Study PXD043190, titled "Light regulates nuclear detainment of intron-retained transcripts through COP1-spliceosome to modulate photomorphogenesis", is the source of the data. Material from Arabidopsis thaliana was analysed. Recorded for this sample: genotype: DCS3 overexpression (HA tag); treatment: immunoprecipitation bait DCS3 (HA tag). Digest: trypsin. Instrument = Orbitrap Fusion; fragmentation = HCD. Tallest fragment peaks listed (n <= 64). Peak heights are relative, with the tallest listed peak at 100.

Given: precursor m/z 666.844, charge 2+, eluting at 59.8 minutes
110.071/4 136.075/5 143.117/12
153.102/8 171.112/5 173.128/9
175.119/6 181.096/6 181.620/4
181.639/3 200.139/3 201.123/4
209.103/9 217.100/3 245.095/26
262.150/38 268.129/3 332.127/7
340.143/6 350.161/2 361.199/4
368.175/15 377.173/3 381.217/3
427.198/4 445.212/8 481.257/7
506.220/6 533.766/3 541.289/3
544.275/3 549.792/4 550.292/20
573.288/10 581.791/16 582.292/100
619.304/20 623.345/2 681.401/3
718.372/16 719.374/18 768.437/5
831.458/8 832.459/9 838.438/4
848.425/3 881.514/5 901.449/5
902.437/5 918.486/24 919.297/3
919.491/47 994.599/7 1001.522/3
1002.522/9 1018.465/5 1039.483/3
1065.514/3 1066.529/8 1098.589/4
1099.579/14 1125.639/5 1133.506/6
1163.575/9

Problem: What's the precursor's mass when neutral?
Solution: 1331.673 Da, from (m/z − 1.00728) × 2.

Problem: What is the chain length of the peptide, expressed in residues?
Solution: 12 residues in total.

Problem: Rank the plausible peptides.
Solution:
1) AVPM[+15.9949]SLVLEDSR, confident

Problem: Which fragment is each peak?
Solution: 143.117 (a2), 153.102 (b2-H2O), 171.112 (b2), 175.119 (y1), 262.150 (y2), 332.127 (int PM[+15.9949]S), 377.173 (y3), 445.212 (int PM[+15.9949]SL), 506.220 (y4), 544.275 (int PM[+15.9949]SLV), 549.792 (y10-CH4SO++), 581.791 (y10++), 619.304 (y5), 718.372 (y6), 831.458 (y7), 918.486 (y8), 1001.522 (y9-CH4SO), 1065.514 (y9)